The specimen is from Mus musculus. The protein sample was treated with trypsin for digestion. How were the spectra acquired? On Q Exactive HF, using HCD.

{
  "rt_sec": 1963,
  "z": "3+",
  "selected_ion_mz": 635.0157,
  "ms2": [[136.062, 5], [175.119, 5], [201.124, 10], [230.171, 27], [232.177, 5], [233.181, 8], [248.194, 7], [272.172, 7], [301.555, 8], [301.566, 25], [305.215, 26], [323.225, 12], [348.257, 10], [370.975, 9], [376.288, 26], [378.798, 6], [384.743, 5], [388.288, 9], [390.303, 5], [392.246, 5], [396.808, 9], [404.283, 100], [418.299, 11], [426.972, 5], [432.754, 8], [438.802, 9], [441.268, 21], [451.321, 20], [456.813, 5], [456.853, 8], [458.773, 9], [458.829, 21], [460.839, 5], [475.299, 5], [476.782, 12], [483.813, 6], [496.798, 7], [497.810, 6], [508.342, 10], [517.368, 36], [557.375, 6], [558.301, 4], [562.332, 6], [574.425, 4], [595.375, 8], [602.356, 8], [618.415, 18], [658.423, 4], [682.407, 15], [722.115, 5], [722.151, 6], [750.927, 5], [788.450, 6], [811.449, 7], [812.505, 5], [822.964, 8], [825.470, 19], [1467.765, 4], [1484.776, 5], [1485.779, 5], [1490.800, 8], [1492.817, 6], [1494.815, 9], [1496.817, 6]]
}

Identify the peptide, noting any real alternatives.
[+304.2071]-LRTHS[+79.9663]IESSGK[+304.2071]
Certainty: near certain

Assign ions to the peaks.
  451.32 y1
  508.34 y2
  595.38 y3
  682.41 y4
  811.45 y5
  418.30 b1
  812.51 b4
  557.38 b2-NH3
  658.42 b3-NH3
  441.27 b5-H3PO4++
  497.81 b6-H3PO4++
  562.33 b7-H3PO4++
  390.30 a1
  602.36 precursor-H3PO4+++
  305.22 whole tag

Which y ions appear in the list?
y1, y2, y3, y4 and y5.

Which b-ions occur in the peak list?
b1 and b4.

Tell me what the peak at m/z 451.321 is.
The peak at m/z 451.321 is y1: the last residue (K), charge 1+.